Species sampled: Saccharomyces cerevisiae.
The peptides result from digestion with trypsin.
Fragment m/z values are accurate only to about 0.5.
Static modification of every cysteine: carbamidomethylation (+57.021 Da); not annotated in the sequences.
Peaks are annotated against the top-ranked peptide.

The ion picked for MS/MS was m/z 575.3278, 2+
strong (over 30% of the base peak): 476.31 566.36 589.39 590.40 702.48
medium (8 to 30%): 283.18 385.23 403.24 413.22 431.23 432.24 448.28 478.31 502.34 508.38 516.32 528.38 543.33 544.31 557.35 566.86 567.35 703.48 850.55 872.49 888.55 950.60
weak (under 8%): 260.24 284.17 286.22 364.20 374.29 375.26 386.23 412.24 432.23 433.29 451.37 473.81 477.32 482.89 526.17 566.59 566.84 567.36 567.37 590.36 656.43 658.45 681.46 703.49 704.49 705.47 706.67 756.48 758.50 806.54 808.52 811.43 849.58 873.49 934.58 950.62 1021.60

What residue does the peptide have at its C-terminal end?
That is lysine (K).

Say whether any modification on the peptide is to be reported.
No.

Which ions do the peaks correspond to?
| m/z | ion |
|---|---|
| 260.24 | y2 +IK |
| 375.26 | y3 +D |
| 476.31 | y4 +T |
| 589.39 | y5 +L |
| 702.48 | y6 +L |
| 849.58 | y7 +F |
| 950.60 | y8 +T |
| 1021.60 | y9 +A |
| 448.28 | b4 |
| 283.18 | b3-H2O |
| 431.23 | b4-NH3 |
| 543.33 | b5-H2O |
| 656.43 | b6-H2O |
| 758.50 | b7-NH3 |
| 872.49 | b8-H2O |
| 566.36 | p-H2O^2 |
| 432.23 | b4-NH3 iso1 |
| 477.32 | y4 iso1 |
| 590.36 | y5 iso1 |

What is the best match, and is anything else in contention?
QATFLLTDIK [0.99]

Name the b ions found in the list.
b4.